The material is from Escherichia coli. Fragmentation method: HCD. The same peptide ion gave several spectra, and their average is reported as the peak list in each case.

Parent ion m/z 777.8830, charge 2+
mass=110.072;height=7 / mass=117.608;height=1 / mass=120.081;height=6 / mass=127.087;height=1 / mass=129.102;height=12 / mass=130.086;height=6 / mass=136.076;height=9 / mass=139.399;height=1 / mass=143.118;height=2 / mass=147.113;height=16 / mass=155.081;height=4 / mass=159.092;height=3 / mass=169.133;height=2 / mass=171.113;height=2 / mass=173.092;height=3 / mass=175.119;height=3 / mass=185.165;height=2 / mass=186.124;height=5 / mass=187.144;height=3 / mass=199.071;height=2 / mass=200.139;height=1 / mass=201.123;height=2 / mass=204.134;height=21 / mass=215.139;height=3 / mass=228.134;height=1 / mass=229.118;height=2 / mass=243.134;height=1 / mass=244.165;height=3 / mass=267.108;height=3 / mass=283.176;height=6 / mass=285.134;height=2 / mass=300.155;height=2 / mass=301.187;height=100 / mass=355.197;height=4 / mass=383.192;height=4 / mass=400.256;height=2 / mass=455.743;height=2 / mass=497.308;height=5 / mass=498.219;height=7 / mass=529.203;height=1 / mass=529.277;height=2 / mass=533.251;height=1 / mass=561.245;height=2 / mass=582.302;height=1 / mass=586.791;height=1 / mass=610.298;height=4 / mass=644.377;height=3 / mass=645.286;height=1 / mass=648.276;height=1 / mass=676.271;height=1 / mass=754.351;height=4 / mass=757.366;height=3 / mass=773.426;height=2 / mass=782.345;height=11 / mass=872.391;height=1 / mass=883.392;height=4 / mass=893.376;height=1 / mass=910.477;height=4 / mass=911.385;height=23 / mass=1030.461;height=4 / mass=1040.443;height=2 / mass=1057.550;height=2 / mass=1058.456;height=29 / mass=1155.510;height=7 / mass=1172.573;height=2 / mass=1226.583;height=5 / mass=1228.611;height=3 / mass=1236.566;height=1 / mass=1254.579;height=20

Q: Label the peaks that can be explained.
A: y1 +K 147.113; y2 +G 204.134; y3 +P 301.187; y4 +V 400.256; y5 +P 497.308; y6 +F 644.377; y7 +E 773.426; y8 +H 910.477; y8^2 455.743; y9 +F 1057.550; y9^2 529.277; y10 +D 1172.573; y10^2 586.791; b2 +Q(-17.03)S 199.071; b4 +AL 383.192; b5 +D 498.219; b6 +F 645.286; b7 +H 782.345; b8 +E 911.385; b9 +F 1058.456; b10 +P 1155.510; b11 +V 1254.579; y1-H2O 129.102; y1-NH3 130.086; y2-H2O 186.124; y3-H2O 283.176; b8-H2O 893.376; b9-H2O 1040.443; b11-H2O 1236.566; a4 355.197; a7 754.351; a8 883.392; a9 1030.461; a11 1226.583; internal-PG-CO 127.087; internal-PG 155.081; internal-LD-CO 201.123; internal-LD 229.118; internal-HE 267.108; internal-FH 285.134; internal-ALD 300.155; internal-DFHE 529.203; internal-FHEF 561.245; imm H 110.072; imm F 120.081

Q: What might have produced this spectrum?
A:
  Q(-17.03)SALDFHEFPVPGK | very strong

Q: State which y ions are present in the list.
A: y1, y2, y3, y4, y5, y6, y7, y8, y9 and y10.

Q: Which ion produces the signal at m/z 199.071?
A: The ion at m/z 199.071 is b2, corresponding to the first 2 residues (QS), charge 1+.

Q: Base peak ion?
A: What appears at m/z 301.187 is y3, namely the last 3 residues (PGK), charge 1+.